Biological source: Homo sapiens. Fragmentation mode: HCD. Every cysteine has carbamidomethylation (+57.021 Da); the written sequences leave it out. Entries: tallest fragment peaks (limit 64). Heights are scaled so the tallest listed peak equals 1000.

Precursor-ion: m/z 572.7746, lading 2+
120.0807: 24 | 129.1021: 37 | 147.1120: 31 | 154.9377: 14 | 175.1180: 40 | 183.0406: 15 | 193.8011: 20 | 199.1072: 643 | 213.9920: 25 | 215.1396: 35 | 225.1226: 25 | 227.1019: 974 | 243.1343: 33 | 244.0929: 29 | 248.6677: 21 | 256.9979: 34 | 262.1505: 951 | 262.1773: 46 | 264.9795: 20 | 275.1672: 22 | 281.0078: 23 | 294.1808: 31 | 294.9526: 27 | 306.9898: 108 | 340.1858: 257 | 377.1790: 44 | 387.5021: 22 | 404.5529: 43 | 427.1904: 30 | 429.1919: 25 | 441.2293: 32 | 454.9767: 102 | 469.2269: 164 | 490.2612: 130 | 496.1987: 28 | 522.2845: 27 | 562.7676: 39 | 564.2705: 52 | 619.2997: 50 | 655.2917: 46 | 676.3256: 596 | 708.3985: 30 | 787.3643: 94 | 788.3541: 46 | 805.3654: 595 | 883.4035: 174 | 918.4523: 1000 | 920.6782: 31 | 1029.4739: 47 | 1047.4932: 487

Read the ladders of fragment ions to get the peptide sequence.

With a charge of 2+, the precursor at m/z 572.7746 amounts to 1143.535 Da as a neutral molecule.

y-ion series, C-terminus onward, starting at 19.018 (water plus a proton):
y1 175.1180: +156.1002 = R
y2 262.1505: +87.0325 = S
y3 377.1790: +115.0285 = D
y4 490.2612: +113.0822 = L/I
y5 619.2997: +129.0385 = E
y6 676.3256: +57.0259 = G
y7 805.3654: +129.0398 = E
y8 918.4523: +113.0869 = L/I
y9 1047.4932: +129.0409 = E
Delta (MH+ - last y): 97.05 = P

In the b series, reading runs from the N-terminus and begins at a proton (1.007):
b2 227.1019: +226.0946 = possibly E + P
b3 340.1858: +113.0839 = L/I
b4 469.2269: +129.0411 = E
b ion 655.2917: +186.0648 = possibly W, or A + D, or E + G
b ion 883.4035: +228.1118 = possibly D + L/I, or E + V, or M + P
Spacing between the final b ion and MH+ minus water: 243.13 = possibly D + K, or R + S

The peptide in the match is PELEGELDSR, at 1143.541 Da by calculation. Note that the steps do not separate L from I.

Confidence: 0.99
Ions assigned: {"175.12": "y1", "199.11": "a2", "215.14": "int EL-CO", "225.12": "int EL-H2O", "227.10": "b2", "243.13": "int EL", "262.15": "y2", "340.19": "b3", "377.18": "y3", "469.23": "b4", "490.26": "y4", "619.30": "y5", "655.29": "b6", "676.33": "y6", "787.36": "y7-H2O", "805.37": "y7", "883.40": "b8", "918.45": "y8", "1029.47": "y9-H2O", "1047.49": "y9"}